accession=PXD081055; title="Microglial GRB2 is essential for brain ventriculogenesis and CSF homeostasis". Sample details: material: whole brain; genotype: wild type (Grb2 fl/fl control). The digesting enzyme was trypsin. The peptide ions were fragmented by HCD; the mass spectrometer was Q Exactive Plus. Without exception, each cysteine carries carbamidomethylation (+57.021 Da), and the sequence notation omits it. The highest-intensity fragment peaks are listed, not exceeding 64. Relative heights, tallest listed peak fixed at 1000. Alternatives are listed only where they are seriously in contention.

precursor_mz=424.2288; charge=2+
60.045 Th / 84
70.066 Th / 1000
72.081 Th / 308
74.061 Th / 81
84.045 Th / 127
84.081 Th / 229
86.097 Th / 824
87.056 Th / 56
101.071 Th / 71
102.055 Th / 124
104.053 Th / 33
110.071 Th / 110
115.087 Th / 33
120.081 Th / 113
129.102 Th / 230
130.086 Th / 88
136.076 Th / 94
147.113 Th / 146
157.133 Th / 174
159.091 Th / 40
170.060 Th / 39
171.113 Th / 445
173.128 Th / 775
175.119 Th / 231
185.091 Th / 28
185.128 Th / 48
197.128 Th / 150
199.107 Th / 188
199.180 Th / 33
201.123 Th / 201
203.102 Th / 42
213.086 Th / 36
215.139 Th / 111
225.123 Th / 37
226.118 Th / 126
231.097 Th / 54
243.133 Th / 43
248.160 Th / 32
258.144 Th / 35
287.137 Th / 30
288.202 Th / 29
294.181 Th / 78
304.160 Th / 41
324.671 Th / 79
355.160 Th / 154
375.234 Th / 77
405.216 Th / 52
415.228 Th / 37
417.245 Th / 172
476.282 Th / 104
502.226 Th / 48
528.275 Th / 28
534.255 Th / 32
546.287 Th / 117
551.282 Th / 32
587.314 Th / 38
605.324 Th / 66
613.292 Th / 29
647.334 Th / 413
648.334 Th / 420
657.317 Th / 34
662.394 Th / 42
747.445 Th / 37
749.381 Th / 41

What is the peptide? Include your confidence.
SLTEIER, secure

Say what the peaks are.
60.045 (a(1)); 74.061 (immonium T); 84.045 (immonium E-H2O); 86.097 (immonium L/I); 102.055 (immonium E); 173.128 (a(2)); 175.119 (y(1)); 201.123 (b(2)); 287.137 (y(2)-NH3); 304.160 (y(2)); 415.228 (precursor-H2O^2+); 417.245 (y(3)); 528.275 (y(4)-H2O); 546.287 (y(4)); 647.334 (y(5))